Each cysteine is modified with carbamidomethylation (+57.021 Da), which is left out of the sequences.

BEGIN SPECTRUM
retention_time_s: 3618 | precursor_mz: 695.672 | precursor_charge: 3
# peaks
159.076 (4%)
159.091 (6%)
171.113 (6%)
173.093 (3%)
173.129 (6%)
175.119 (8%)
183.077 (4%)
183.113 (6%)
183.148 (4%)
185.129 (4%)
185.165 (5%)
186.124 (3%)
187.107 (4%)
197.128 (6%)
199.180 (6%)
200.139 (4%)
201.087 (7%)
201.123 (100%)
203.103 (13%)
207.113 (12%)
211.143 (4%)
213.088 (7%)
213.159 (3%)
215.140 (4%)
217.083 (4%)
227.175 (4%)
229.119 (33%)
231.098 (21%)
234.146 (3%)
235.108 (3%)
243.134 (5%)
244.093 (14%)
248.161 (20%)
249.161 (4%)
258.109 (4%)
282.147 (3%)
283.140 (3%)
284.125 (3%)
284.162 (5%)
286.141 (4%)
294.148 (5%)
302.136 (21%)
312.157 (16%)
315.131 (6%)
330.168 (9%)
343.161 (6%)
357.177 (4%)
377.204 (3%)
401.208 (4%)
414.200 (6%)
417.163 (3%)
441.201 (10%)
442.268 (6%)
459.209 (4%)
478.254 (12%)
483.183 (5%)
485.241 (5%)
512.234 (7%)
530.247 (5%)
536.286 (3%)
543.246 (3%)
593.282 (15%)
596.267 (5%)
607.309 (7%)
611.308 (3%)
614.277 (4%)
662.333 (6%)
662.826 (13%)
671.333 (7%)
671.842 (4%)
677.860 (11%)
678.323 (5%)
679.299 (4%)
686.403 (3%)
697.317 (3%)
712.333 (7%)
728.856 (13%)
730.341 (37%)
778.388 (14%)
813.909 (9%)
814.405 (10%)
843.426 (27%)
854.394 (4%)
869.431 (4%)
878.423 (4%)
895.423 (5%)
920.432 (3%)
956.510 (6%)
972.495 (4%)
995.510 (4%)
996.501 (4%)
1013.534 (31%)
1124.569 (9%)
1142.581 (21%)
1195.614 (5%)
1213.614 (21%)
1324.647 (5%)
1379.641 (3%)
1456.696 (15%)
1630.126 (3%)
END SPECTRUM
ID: DLTEAVN(deam)QAEGIIHDTETK
Estimated confidence: probable, 95%
PTMs: deamidation on N7 | Calculated mass: 2083.9910 Da | Share of listed intensity explained: 79% | Bond coverage: 16 of 18 | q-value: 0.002 | Measured neutral mass: 2083.994 Da | Residues the ladder does not order: D1-L2, T18-K19
Assignments: 248.161 = y2, 377.204 = y3, 478.254 = y4, 593.282 = y5, 730.341 = y6, 843.426 = y7, 956.510 = y8, 1013.534 = y9, 1142.581 = y10, 1213.614 = y11, 607.309 = y11^2+, 671.333 = y12^2+, 1456.696 = y13, 728.856 = y13^2+, 778.388 = y14^2+, 813.909 = y15^2+, 878.423 = y16^2+, 229.119 = b2, 330.168 = b3, 459.209 = b4, 530.247 = b5, 712.333 = y6-18, 995.510 = y9-18, 996.501 = y9-17, 1124.569 = y10-18, 1195.614 = y11-18, 1324.647 = y12-17, 662.333 = y12-18^2+, 662.826 = y12-17^2+, 869.431 = y16-18^2+, 920.432 = y17-17^2+, 312.157 = b3-18, 441.201 = b4-18, 512.234 = b5-18, 611.308 = b6-18, 854.394 = b8-18, 201.123 = a2, 171.113 = int(AV), 173.093 = int(EA-28), 183.077 = int(EA-18), 197.128 = int(LT-18), 199.180 = int(II-28), 201.087 = int(EA), 203.103 = int(TE-28), 213.088 = int(TE-18), 215.140 = int(LT), 217.083 = int(DT), 227.175 = int(II), 231.098 = int(TE), 244.093 = int(N(deam)Q), 258.109 = int(AEG), 284.125 = int(TEA-18), 286.141 = int(AVN(deam)), 302.136 = int(TEA), 315.131 = int(N(deam)QA), 343.161 = int(VN(deam)Q), 401.208 = int(TEAV), 414.200 = int(AVN(deam)Q), 483.183 = int(HDTE), 814.405 = y15^2+ isotope

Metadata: The protease here was trypsin. Tandem mass spectra were obtained on Orbitrap Fusion Lumos.